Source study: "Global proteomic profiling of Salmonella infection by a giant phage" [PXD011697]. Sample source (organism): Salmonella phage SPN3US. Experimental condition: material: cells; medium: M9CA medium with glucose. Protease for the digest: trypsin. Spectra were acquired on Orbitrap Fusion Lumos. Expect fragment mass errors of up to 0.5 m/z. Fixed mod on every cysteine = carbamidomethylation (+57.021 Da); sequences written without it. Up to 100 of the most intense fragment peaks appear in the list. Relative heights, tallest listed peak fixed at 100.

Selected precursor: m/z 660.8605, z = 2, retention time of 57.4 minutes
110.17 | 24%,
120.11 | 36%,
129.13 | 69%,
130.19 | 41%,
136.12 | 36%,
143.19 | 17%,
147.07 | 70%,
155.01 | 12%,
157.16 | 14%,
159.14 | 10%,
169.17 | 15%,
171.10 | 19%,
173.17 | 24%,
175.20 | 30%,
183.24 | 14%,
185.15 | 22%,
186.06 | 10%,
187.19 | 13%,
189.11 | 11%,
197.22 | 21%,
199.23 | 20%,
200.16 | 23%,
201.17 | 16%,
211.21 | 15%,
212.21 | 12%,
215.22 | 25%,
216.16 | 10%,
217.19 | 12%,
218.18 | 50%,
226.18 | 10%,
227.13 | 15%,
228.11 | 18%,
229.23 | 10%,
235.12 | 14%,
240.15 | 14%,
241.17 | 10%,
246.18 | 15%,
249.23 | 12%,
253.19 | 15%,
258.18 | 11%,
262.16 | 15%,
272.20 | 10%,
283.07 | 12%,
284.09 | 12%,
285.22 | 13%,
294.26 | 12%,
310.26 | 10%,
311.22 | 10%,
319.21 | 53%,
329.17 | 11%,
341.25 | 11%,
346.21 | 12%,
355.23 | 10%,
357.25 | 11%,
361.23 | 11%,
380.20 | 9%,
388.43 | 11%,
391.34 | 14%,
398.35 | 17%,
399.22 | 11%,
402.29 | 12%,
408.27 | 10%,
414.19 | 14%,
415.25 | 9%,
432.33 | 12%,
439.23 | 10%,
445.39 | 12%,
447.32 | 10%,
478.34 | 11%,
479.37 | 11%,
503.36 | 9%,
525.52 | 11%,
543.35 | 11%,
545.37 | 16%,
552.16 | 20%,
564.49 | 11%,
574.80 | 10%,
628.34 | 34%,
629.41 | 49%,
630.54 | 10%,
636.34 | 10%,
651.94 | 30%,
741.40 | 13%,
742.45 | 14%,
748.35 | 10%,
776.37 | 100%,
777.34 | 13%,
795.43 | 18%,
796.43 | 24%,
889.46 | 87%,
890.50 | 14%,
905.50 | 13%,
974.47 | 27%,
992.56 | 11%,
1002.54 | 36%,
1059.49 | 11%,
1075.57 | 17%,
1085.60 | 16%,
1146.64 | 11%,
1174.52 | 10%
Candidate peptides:
#1 IREFDDLITAK, likely, 75%
#2 LREFDDLITAK, long shot, 20%
The sequence fits with Ile and with Leu.
Identified fragments (best match): 120.11 is immonium F | 129.13 is y1-H2O | 147.07 is y1 | 200.16 is y2-H2O | 218.18 is y2 | 253.19 is b2-NH3 | 319.21 is y3 | 399.22 is b3 | 432.33 is y4 | 545.37 is y5 | 651.94 is parent-H2O^2 | 776.37 is b6 | 777.34 is b6 M+1 | 889.46 is b7 | 890.50 is b7 M+1 | 905.50 is y8-NH3 | 1002.54 is b8 | 1085.60 is b9-H2O